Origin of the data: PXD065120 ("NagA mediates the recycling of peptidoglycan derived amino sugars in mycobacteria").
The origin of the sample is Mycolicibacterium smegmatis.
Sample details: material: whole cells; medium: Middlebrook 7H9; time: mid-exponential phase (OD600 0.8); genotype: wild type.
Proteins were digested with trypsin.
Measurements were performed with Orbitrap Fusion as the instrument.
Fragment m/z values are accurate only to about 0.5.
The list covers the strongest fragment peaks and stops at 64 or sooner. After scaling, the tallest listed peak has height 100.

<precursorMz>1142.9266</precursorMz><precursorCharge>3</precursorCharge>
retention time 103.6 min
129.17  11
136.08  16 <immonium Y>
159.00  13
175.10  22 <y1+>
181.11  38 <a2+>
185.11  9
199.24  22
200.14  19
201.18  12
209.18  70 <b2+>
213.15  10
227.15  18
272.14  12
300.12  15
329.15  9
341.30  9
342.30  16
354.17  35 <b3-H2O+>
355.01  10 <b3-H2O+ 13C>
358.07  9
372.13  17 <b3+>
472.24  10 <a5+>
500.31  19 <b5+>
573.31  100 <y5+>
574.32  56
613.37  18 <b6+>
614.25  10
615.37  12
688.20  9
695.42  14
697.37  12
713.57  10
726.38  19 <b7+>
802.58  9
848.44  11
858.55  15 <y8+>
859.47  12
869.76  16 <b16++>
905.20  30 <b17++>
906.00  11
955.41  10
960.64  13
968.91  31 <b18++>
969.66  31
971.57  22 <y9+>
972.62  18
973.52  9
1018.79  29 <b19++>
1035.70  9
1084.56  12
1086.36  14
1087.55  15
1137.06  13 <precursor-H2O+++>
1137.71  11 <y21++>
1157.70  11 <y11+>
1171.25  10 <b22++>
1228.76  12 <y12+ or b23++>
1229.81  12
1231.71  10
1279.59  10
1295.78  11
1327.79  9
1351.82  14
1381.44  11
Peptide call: HAYGALLLEQGRVEEAAQVYAADLGLDPTLSR
Conf.: secure, 99%
Modified residues: none; Chemical formula: C151H240N42O49; Theoretical neutral mass: 3425.7579 Da; Mass error: +0.0 ppm; Bonds covered: 16 of 31; Order taken from the database: H1-A2, G4-A5, L8-G11, R12-A16, Y20-A21, G25-D27, P28-S31